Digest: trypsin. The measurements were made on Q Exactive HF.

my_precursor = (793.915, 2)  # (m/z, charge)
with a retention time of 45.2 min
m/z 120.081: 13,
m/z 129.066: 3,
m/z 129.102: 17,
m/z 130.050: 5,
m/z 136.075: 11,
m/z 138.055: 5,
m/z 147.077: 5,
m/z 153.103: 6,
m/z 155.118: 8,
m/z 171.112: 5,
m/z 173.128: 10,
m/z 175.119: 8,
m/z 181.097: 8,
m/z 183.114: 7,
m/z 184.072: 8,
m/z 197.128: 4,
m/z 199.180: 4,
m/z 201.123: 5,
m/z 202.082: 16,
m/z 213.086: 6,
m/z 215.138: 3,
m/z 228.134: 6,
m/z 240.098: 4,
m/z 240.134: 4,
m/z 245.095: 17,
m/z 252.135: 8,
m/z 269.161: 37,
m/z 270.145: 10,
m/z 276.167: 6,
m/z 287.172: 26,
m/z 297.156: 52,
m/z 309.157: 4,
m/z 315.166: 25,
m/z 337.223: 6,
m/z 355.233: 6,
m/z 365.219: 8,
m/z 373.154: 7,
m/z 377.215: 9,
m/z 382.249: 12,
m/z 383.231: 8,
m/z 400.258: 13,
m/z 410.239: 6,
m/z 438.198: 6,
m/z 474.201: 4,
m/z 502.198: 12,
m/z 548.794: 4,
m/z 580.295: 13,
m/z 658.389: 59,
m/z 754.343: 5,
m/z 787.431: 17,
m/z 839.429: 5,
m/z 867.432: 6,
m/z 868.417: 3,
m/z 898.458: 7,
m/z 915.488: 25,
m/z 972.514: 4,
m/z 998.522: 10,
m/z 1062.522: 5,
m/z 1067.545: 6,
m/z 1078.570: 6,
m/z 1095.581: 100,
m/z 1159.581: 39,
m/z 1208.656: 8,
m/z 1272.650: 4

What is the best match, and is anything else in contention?
GGSILPM(ox)QEPALTTR
ID confidence: 99%

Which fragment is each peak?
175.119 [y1]; 184.072 [b3-H2O]; 202.082 [b3]; 276.167 [y2]; 287.172 [a4]; 297.156 [b4-H2O]; 315.166 [b4]; 373.154 [PM(ox)Q internal]; 377.215 [y3]; 383.231 [PALT internal]; 410.239 [b5-H2O]; 502.198 [PM(ox)QE internal]; 580.295 [y10++]; 658.389 [y6]; 787.431 [y7]; 898.458 [y8-NH3]; 915.488 [y8]; 998.522 [y9-CH4SO]; 1062.522 [y9]; 1095.581 [y10-CH4SO]; 1159.581 [y10]; 1208.656 [y11-CH4SO]

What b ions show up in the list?
b3 and b4.

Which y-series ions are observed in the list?
y1, y2, y3, y6, y7, y8, y9 and y10.